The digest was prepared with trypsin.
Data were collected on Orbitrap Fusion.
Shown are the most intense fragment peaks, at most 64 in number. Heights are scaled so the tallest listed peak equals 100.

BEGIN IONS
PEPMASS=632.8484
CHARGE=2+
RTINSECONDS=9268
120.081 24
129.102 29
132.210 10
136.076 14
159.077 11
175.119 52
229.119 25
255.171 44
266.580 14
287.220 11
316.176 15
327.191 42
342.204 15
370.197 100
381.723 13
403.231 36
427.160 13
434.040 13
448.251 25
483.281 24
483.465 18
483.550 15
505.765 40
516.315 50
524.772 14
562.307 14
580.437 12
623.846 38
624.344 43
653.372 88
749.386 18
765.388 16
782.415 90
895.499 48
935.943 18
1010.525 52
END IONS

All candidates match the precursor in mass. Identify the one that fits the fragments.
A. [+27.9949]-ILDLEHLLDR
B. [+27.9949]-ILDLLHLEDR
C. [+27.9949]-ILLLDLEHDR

Selected: A, [+27.9949]-ILDLEHLLDR. Matched b and y ions by option: 15 for A, 10 for B and 5 for C.

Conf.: 90%
Ions assigned: 175.119 is y1, 229.119 is int(LD), 255.171 is b2, 327.191 is y5 2+, 342.204 is a3, 370.197 is b3, 403.231 is y3, 448.251 is y7 2+, 483.281 is b4, 505.765 is y8 2+, 516.315 is y4, 562.307 is y9 2+, 623.846 is prec-H2O 2+, 624.344 is prec-H2O 2+ iso1, 653.372 is y5, 749.386 is b6, 765.388 is y6-NH3, 782.415 is y6, 895.499 is y7, 1010.525 is y8